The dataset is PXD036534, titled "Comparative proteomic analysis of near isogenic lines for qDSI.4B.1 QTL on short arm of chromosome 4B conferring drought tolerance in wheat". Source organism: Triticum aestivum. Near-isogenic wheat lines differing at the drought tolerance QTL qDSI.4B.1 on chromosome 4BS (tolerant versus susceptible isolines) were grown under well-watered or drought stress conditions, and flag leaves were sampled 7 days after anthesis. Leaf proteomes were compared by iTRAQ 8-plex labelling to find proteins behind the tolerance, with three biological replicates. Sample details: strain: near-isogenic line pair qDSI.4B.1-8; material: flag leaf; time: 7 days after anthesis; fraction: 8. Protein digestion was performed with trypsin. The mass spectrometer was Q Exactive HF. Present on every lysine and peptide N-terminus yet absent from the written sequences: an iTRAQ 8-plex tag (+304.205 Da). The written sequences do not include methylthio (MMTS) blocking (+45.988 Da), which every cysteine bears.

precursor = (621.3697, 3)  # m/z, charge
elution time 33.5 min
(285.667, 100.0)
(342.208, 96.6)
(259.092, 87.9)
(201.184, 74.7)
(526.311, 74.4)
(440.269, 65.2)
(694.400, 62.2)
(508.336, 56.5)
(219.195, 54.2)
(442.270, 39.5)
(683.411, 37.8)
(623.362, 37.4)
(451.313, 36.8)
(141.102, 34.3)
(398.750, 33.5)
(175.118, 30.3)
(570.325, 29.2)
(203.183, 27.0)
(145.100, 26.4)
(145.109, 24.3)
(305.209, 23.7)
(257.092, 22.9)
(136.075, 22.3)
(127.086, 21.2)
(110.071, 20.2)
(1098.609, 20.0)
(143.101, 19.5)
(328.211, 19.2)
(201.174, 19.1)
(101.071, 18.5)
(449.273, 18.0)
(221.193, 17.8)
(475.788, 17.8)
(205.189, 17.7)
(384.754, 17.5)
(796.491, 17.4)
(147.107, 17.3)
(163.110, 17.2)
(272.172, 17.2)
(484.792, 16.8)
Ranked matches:
  HQLITATVADGK (confidence 0.99)
Modified residues: only the fixed ones; Monoisotopic mass: 1861.0883 Da; Mass error: -0.5 ppm; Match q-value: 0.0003; Neutral mass: 1861.087 Da; Stretches of unproven order: T7-V8
Peak assignments:
y1	451.313
y2	508.336
y3	623.362
y4	694.400
b1	442.270
b2	570.325
b2(2+)	285.667
b3	683.411
b3(2+)	342.208
b4	796.491
b4(2+)	398.750
b5(2+)	449.273
b6(2+)	484.792
b5-18(2+)	440.269
b6-18(2+)	475.788
b7-18(2+)	526.311
Q immonium	101.071
H immonium	110.071
cleaved tag	305.209